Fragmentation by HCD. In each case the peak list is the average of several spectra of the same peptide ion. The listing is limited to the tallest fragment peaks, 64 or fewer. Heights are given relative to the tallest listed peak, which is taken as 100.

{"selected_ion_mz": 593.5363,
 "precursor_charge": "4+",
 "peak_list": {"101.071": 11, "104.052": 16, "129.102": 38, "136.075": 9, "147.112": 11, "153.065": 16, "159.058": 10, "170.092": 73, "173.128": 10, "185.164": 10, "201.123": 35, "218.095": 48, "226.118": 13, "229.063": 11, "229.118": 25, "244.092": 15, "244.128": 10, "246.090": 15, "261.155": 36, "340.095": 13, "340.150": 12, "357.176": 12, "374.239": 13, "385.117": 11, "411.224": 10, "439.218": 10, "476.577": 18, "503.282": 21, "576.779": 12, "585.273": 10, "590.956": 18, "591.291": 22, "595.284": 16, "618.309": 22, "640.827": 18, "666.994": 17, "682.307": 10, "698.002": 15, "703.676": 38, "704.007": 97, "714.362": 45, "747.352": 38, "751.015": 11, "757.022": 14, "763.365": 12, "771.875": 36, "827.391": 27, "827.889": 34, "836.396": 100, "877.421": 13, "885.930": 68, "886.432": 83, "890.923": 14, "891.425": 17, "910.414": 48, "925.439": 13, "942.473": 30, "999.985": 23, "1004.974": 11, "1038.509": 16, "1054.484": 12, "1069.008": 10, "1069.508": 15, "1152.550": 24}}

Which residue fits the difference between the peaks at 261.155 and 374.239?
The gap is 113.084, which matches leucine or isoleucine (L/I), residue mass 113.084.

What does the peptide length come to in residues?
Residues: 20.

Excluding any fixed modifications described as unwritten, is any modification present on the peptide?
No reportable modification.

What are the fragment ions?
147.112	y1 +K
261.155	y2 +N
374.239	y3 +I
503.282	y4 +E
618.309	y5 +D
747.352	y6 +E
910.414	y7 +Y
1038.509	y8 +K
1152.550	y9 +N
576.779	y9^2
640.827	y10^2 +K
714.362	y11^2 +F
476.577	y11^3
771.875	y12^2 +D
836.396	y13^2 +E
885.930	y14^2 +V
590.956	y14^3
942.473	y15^2 +L
877.421	b15^2
585.273	b15^3
129.102	y1-H2O
244.128	y2-NH3
763.365	y12-NH3^2
827.391	y13-H2O^2
827.889	y13-NH3^2
201.123	internal VE-CO
218.095	internal NM-CO
229.118	internal VE
246.090	internal NM
357.176	internal EIN
101.071	imm(Q)
104.052	imm(M)
136.075	imm(Y)
591.291	y14^3 13C
886.432	y14^2 13C

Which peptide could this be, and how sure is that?
GNMQGLVEDFKNKYEDEINK (prob. 0.99)

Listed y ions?
y1, y2, y3, y4, y5, y6, y7, y8, y9, y10, y11, y12, y13, y14 and y15.

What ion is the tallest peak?
At m/z 836.396 the ion is y13^2, which denotes the last 13 residues (EDFKNKYEDEINK), charge 2+.

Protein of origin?
Keratin, type II cytoskeletal 8 (KRT8, P05787), residues 166 to 185.

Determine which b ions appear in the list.
b15.